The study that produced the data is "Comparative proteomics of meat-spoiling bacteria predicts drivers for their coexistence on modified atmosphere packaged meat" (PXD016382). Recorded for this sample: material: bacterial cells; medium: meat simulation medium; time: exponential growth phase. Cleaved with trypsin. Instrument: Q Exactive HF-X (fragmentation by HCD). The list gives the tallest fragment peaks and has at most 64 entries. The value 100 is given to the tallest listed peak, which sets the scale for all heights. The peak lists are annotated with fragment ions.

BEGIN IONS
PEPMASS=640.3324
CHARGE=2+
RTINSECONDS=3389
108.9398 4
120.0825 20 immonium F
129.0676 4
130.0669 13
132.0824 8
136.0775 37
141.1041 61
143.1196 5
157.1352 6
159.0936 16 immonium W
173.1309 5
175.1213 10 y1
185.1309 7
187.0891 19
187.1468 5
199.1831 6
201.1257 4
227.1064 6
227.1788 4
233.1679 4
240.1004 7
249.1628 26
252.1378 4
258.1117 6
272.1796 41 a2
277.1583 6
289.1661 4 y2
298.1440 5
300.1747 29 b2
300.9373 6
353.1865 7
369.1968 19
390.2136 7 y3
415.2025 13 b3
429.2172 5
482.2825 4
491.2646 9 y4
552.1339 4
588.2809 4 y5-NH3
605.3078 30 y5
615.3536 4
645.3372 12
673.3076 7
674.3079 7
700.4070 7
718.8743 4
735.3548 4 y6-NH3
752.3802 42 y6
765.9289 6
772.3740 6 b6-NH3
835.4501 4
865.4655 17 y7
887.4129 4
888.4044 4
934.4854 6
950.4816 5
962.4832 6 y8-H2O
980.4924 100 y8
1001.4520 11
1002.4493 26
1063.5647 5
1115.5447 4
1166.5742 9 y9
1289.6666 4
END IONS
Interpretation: LWS(+27.99)LFNTTNR
Estimated probability: 90%
Mods: formylation on S3; Formula: C58H86N16O17; Calculated monoisotopic mass: 1278.6357 Da; Precursor mass error: +11.4 ppm; Matched intensity: 47%; Bond coverage: 9 of 9